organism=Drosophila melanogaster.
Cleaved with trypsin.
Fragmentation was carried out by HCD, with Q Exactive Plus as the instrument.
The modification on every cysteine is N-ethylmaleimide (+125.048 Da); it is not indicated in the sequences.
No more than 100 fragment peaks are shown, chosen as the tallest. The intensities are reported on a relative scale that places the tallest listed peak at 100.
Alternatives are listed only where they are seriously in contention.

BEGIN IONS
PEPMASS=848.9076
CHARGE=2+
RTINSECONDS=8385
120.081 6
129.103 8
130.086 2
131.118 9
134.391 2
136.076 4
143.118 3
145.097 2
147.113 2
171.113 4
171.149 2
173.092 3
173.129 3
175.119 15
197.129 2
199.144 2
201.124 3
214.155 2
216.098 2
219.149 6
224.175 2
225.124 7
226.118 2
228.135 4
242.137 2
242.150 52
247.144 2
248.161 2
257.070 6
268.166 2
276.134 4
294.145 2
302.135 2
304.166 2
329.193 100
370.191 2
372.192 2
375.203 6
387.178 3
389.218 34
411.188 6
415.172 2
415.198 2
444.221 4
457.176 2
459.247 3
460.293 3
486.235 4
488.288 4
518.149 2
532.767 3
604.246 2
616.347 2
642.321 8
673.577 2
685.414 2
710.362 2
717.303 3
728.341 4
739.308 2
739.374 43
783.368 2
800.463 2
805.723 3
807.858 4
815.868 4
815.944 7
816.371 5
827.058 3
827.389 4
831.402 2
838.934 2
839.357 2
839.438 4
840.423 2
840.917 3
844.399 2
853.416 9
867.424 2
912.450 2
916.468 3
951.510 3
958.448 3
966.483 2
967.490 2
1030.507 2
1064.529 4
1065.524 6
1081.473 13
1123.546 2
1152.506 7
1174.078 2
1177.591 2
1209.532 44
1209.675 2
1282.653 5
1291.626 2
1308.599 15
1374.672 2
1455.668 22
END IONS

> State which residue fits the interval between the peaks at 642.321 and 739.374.
The two peaks differ by 97.053; this matches proline (P), residue mass 97.053.

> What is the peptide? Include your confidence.
1. IQFVGACNPPTDPGR: 99%

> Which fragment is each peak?
175.119,y1+
329.193,y3+
444.221,y4+
642.321,y6+
739.374,y7+
370.191,y7++
853.416,y8+
1081.473,y9+
1152.506,y10+
1209.532,y11+
1308.599,y12+
1455.668,y13+
728.341,y13++
242.150,b2+
389.218,b3+
488.288,b4+
616.347,b6+
844.399,b7+
958.448,b8+
783.368,y14-H2O++
225.124,b2-NH3+
372.192,b3-NH3+
214.155,a2+
460.293,a4+
219.149,internal-FV-CO
228.135,internal-VGA
247.144,internal-FV
276.134,internal-QF
304.166,internal-FVG
375.203,internal-QFV
411.188,internal-PPTD
120.081,Imm-F

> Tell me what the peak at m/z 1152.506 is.
What appears at m/z 1152.506 is y10+, namely the last 10 residues (ACNPPTDPGR), charge 1+.

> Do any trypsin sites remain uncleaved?
No missed cleavages.

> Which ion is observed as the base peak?
The ion y3+ accounts for m/z 329.193: the last 3 residues (PGR), charge 1+.

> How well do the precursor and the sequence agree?
Compared with the calculated m/z (848.9092), the error amounts to -1.9 ppm.